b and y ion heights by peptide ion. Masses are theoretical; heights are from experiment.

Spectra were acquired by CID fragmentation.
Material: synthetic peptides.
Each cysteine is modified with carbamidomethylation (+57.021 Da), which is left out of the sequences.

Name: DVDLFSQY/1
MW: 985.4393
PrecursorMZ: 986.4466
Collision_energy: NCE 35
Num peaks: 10
310.140 40 y2
330.130 140 b3
397.172 50 y3
443.214 210 b4
544.240 230 y4
590.282 839 b5
657.324 80 y5
677.314 470 b6
772.351 90 y6
805.373 999 b7

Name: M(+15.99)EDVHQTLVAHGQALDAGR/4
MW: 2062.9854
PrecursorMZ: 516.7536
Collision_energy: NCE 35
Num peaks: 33
232.140 38 y2
277.085 77 b2
303.178 384 y3
314.623 77 b5(2+)
378.653 115 b6(2+)
392.112 192 b3
394.206 77 y8(2+)
418.204 461 y4
429.177 77 b7(2+)
445.543 77 b12(3+)
462.736 115 y9(2+)
479.592 154 y14(3+)
485.719 192 b8(2+)
488.230 192 b13(3+)
491.181 115 b4
498.254 269 y10(2+)
525.278 154 y15(3+)
531.289 115 y5
547.789 538 y11(2+)
558.301 999 y16(3+)
587.946 230 b16(3+)
596.643 999 y17(3+)
602.326 192 y6
604.331 307 y12(2+)
628.240 154 b5
630.632 38 b18(3+)
639.301 307 b11(2+)
654.855 461 y13(2+)
718.884 192 y14(2+)
730.384 38 y7
731.841 38 b13(2+)
767.359 115 b14(2+)
787.406 115 y8

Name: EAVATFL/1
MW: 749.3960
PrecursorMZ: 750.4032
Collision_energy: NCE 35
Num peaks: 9
279.170 74 y2
300.155 37 b3
371.193 99 b4
380.218 62 y3
451.255 148 y4
472.240 395 b5
550.324 148 y5
619.309 999 b6
621.361 25 y6

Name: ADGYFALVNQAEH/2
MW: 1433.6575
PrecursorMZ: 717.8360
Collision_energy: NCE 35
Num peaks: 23
244.093 20 b3
285.119 30 y2
356.156 90 y3
405.709 30 y7(2+)
407.156 80 b4
484.215 90 y4
514.762 30 y9(2+)
554.225 170 b5
596.293 40 y10(2+)
598.258 999 y5
624.804 60 y11(2+)
625.262 240 b6
682.318 40 y12(2+)
697.326 749 y6
738.346 230 b7
810.410 549 y7
837.414 490 b8
881.448 589 y8
951.457 60 b9
1028.516 440 y9
1079.516 100 b10
1150.553 50 b11
1279.595 40 b12

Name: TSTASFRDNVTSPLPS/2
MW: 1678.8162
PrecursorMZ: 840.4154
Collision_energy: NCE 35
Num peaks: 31
316.187 30 y3
413.239 260 y4
490.725 20 b9(2+)
500.271 230 y5
540.259 20 b10(2+)
595.272 10 b6
601.319 180 y6
616.817 50 y11(2+)
634.299 50 b12(2+)
660.333 30 y12(2+)
682.826 120 b13(2+)
695.852 10 y13(2+)
700.388 50 y7
739.368 589 b14(2+)
746.376 60 y14(2+)
751.373 110 b7
787.894 809 b15(2+)
789.892 60 y15(2+)
814.430 60 y8
866.400 40 b8
929.457 40 y9
980.443 80 b9
1079.512 589 b10
1085.559 70 y10
1180.559 509 b11
1232.627 70 y11
1267.591 789 b12
1319.659 60 y12
1364.644 30 b13
1390.696 20 y13
1477.728 999 b14

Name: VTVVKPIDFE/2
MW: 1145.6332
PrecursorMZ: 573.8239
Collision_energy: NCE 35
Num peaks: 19
201.123 270 b2
295.129 260 y2
300.192 90 b3
399.260 310 b4
410.156 90 y3
426.763 30 b8(2+)
473.766 420 y8(2+)
500.297 160 b9(2+)
523.240 20 y4
524.290 90 y9(2+)
527.355 100 b5
620.293 280 y5
737.492 190 b7
748.388 589 y6
847.456 739 y7
852.519 410 b8
946.524 999 y8
999.587 330 b9
1047.572 70 y9

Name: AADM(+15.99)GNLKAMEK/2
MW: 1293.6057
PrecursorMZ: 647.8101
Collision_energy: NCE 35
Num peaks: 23
258.108 154 b3
276.155 115 y2
407.196 154 y3
409.197 115 b8(2+)
417.231 38 y7(2+)
478.233 384 y4
510.236 38 b10(2+)
519.260 999 y9(2+)
574.757 154 b11(2+)
576.208 77 b6
576.773 615 y10(2+)
606.328 346 y5
612.292 192 y11(2+)
689.292 154 b7
719.412 115 y6
817.387 77 b8
833.455 77 y7
888.424 154 b9
890.476 269 y8
1019.465 154 b10
1037.512 154 y9
1148.507 230 b11
1152.539 38 y10

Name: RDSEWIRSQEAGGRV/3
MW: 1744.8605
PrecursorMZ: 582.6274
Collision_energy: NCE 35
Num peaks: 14
272.135 285 b2
459.267 571 y5
472.241 428 b7(2+)
488.210 571 b4
629.836 571 y11(2+)
644.307 999 b10(2+)
674.289 428 b5
679.826 143 b11(2+)
708.337 143 b12(2+)
736.847 428 b13(2+)
737.873 571 y13(2+)
787.373 285 b6
795.387 428 y14(2+)
803.401 285 y8

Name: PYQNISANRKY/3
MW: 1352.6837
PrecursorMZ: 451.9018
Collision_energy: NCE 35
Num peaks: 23
182.081 150 y1
233.642 320 y3(2+)
261.123 100 b2
290.664 20 y4(2+)
310.176 20 y2
326.182 70 y5(2+)
369.698 340 y6(2+)
389.182 90 b3
426.240 90 y7(2+)
466.277 50 y3
483.262 160 y8(2+)
503.225 320 b4
522.765 60 b9(2+)
547.291 999 y9(2+)
580.320 130 y4
586.812 230 b10(2+)
616.309 100 b5
628.823 749 y10(2+)
651.357 240 y5
703.341 30 b6
738.389 330 y6
851.473 20 y7
965.516 20 y8

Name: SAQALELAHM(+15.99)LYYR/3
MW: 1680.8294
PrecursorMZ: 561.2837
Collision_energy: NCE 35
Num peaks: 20
287.135 50 b3
338.182 20 y2
358.172 80 b4
449.716 150 y6(2+)
471.256 60 b5
485.234 170 y7(2+)
501.246 50 y3
534.761 30 b10(2+)
541.776 180 y8(2+)
591.303 20 b11(2+)
600.299 30 b6
606.298 200 y9(2+)
662.840 290 y10(2+)
672.834 20 b12(2+)
698.358 629 y11(2+)
713.383 30 b7
754.366 210 b13(2+)
761.365 20 y5
762.387 999 y12(2+)
784.420 30 b8

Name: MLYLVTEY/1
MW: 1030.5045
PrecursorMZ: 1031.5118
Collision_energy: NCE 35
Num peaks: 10
408.195 123 b3
412.171 25 y3
511.240 62 y4
521.279 210 b4
620.348 814 b5
624.324 62 y5
721.395 247 b6
787.387 123 y6
850.438 999 b7
900.471 37 y7

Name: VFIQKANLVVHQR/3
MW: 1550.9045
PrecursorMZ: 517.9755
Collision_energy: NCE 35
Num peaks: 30
175.119 45 y1
220.622 45 y3(2+)
247.144 166 b2
270.156 45 y4(2+)
303.178 61 y2
319.690 30 y5(2+)
344.213 30 b6(2+)
360.228 45 b3
376.232 30 y6(2+)
401.235 30 b7(2+)
433.254 61 y7(2+)
440.236 212 y3
457.777 61 b8(2+)
468.772 76 y8(2+)
488.287 136 b4
507.311 151 b9(2+)
532.820 106 y9(2+)
539.305 333 y4
556.845 30 b10(2+)
596.849 136 y10(2+)
616.382 30 b5
625.374 45 b11(2+)
638.373 106 y5
653.391 999 y11(2+)
687.419 15 b6
689.404 30 b12(2+)
726.925 227 y12(2+)
801.462 45 b7
914.546 91 b8
1013.614 30 b9

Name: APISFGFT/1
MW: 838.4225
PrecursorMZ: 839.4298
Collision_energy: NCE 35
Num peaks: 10
267.134 30 y2
282.181 40 b3
369.213 80 b4
471.224 70 y4
516.282 180 b5
558.256 190 y5
573.303 280 b6
671.340 20 y6
720.372 999 b7
768.393 80 y7